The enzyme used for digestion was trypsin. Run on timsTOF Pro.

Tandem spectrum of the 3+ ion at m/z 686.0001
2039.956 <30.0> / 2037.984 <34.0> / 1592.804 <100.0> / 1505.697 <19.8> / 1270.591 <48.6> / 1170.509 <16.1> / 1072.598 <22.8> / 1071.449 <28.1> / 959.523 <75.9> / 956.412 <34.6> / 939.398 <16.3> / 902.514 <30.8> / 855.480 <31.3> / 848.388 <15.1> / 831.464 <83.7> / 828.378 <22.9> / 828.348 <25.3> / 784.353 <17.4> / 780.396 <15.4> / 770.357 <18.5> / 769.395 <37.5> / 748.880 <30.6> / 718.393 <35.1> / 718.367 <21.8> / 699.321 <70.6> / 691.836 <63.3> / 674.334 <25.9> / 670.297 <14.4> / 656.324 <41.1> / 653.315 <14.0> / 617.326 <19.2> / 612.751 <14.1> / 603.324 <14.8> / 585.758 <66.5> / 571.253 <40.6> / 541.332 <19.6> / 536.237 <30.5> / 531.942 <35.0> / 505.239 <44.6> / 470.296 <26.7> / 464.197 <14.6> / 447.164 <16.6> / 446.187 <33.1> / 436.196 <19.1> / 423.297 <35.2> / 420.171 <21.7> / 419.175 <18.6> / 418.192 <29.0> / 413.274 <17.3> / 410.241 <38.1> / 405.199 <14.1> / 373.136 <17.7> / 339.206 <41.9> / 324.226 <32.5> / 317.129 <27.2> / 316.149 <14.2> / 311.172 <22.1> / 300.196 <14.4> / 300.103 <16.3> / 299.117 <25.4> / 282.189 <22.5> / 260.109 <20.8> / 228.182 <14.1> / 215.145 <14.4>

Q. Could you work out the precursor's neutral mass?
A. 2054.978 Da, which is the difference m/z − 1.00728 multiplied by 3.

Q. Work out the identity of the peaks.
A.
* 571.253 = y5
* 699.321 = y6 +Q
* 828.348 = y7 +E
* 956.412 = y8 +Q
* 1071.449 = y9 +D
* 1170.509 = y10 +V
* 585.758 = y10++
* 691.836 = y12++ +IV
* 1592.804 = y14 +PI
* 260.109 = b2 +QM
* 317.129 = b3 +G
* 464.197 = b4 +F
* 674.334 = b6 +PI
* 939.398 = y8-NH3
* 299.117 = b3-H2O
* 300.103 = b3-NH3
* 446.187 = b4-H2O
* 447.164 = b4-NH3
* 656.324 = b6-H2O
* 769.395 = b7-H2O
* 324.226 = int(PII)
* 373.136 = int(DQE)
* 423.297 = int(PIIV)

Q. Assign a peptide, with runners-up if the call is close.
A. QMGFPIIVVDQEQHGSDR
Confidence: secure, 99%
Probable second peptide in the scan: LSVLGAITSVQQR, 2+, precursor 686.40. Ions: b4 413.274, b5 470.296, b6 541.332, y7 831.464, y9 959.523